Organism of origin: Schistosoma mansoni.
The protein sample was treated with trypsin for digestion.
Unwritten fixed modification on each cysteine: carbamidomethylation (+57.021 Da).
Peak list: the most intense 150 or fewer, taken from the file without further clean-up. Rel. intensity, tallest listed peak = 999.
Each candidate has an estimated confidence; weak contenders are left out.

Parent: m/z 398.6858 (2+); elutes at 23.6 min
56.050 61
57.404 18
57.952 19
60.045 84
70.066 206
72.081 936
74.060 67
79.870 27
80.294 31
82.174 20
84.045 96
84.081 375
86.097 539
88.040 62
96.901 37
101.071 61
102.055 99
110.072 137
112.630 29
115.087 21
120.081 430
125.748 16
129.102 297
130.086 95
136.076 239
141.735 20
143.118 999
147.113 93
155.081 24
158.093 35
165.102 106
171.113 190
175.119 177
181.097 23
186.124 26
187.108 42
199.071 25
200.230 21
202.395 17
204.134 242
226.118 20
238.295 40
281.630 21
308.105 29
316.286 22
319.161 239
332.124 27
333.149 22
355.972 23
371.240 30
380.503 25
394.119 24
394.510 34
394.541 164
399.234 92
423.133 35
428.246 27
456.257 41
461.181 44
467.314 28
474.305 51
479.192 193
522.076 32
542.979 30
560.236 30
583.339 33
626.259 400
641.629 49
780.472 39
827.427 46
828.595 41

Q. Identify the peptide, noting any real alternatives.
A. AVFCDGK
ID confidence: 0.99

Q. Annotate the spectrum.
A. 72.08 is imm. V, 84.08 is imm. K-NH3, 88.04 is imm. D, 120.08 is imm. F, 129.10 is y1-H2O, 130.09 is y1-NH3, 143.12 is a2, 147.11 is y1, 171.11 is b2, 186.12 is y2-H2O, 187.11 is y2-NH3, 204.13 is y2, 308.11 is int. FC, 319.16 is y3, 423.13 is int. FCD, 461.18 is y4-H2O, 479.19 is y4, 626.26 is y5

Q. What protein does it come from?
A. Basement membrane-specific heparan sulfate proteoglycan core protein (A0A5K4FGK9), residues 1891 to 1897 (other genes whose proteins hold it: 3).

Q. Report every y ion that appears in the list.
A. y1, y2, y3, y4 and y5.